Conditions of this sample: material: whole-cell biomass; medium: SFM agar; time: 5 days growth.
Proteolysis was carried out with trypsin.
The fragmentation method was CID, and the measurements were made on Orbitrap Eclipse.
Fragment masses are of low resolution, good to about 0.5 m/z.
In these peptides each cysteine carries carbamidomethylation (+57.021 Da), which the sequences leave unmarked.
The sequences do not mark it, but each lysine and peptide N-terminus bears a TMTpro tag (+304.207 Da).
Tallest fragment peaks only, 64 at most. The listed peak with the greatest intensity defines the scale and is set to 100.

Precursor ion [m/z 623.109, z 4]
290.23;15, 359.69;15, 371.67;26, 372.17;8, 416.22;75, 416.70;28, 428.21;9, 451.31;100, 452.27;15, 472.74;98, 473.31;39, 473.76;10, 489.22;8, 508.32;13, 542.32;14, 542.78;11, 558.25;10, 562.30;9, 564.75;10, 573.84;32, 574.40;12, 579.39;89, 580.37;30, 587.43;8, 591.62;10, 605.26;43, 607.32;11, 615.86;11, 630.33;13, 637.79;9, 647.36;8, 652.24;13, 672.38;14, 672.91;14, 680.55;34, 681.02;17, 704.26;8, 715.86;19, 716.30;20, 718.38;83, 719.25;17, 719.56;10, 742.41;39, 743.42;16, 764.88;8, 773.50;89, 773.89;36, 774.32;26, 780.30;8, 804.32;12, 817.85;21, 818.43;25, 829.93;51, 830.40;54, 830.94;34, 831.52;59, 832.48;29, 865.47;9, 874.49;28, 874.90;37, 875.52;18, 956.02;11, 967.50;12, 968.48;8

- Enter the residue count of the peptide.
  Its length is 17 residues.

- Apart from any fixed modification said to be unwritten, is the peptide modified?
  Nope.

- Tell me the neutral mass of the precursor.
  Take the m/z, subtract 1.00728, multiply what remains by 4, and you get 2488.407 Da.

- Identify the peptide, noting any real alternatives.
  - GIDGALIDSIFDLLYQK 99%

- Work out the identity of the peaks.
  451.31 -> y1, 579.39 -> y2, 290.23 -> y2 2+, 742.41 -> y3, 371.67 -> y3 2+, 428.21 -> y4 2+, 542.32 -> y6 2+, 615.86 -> y7 2+, 672.38 -> y8 2+, 715.86 -> y9 2+, 773.50 -> y10 2+, 830.40 -> y11 2+, 647.36 -> b4, 718.38 -> b5, 831.52 -> b6, 573.84 -> b9 2+, 704.26 -> b11 2+, 818.43 -> b13 2+, 874.90 -> b14 2+, 956.02 -> b15 2+, 562.30 -> a3 or y2-NH3, 452.27 -> y1 M+1, 580.37 -> y2 M+1, 719.25 -> b5 M+1, 743.42 -> y3 M+1, 832.48 -> b6 M+1

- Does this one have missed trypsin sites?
  No.

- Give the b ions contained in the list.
  b4, b5, b6, b9, b11, b13, b14 and b15.